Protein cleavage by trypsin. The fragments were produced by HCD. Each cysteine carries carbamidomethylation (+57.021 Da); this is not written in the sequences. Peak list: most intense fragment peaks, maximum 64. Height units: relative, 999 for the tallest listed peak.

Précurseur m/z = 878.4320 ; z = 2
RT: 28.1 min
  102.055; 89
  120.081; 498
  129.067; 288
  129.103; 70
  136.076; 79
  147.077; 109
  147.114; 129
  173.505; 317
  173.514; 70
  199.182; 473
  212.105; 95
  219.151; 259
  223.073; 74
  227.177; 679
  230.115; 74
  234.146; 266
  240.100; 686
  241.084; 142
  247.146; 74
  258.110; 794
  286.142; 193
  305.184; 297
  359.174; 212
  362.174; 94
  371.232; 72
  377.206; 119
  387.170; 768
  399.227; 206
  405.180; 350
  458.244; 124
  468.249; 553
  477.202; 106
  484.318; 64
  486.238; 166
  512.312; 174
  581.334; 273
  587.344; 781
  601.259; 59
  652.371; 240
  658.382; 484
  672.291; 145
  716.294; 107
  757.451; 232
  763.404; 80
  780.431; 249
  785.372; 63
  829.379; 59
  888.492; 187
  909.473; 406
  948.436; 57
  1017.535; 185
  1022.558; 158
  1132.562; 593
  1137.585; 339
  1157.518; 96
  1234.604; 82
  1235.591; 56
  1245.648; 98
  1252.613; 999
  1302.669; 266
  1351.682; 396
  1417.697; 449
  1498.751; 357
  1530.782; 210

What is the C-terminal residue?
Lysine (K)

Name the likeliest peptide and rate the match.
EQFVDDLEQALYASK
Confidence: very high

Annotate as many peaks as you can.
* 147.114 = y1
* 234.146 = y2
* 305.184 = y3
* 468.249 = y4
* 581.334 = y5
* 652.371 = y6
* 780.431 = y7
* 909.473 = y8
* 1022.558 = y9
* 1137.585 = y10
* 1252.613 = y11
* 1351.682 = y12
* 1498.751 = y13
* 258.110 = b2
* 405.180 = b3
* 129.103 = y1-H2O
* 763.404 = y7-NH3
* 1234.604 = y11-H2O
* 1235.591 = y11-NH3
* 240.100 = b2-H2O
* 241.084 = b2-NH3
* 387.170 = b3-H2O
* 486.238 = b4-H2O
* 716.294 = b6-H2O
* 829.379 = b7-H2O
* 1157.518 = b10-H2O
* 102.055 = a1
* 230.115 = a2
* 219.151 = int(FV-CO)
* 247.146 = int(FV)
* 362.174 = int(FVD)
* 477.202 = int(FVDD)
* 120.081 = imm(F)
* 136.076 = imm(Y)

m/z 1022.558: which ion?
At m/z 1022.558: y9, corresponding to the last 9 residues (LEQALYASK), charge 1+.

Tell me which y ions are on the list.
y1, y2, y3, y4, y5, y6, y7, y8, y9, y10, y11, y12 and y13.

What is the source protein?
6-phosphogluconate dehydrogenase, decarboxylating 1 (GND1, P38720), residues 316 to 330.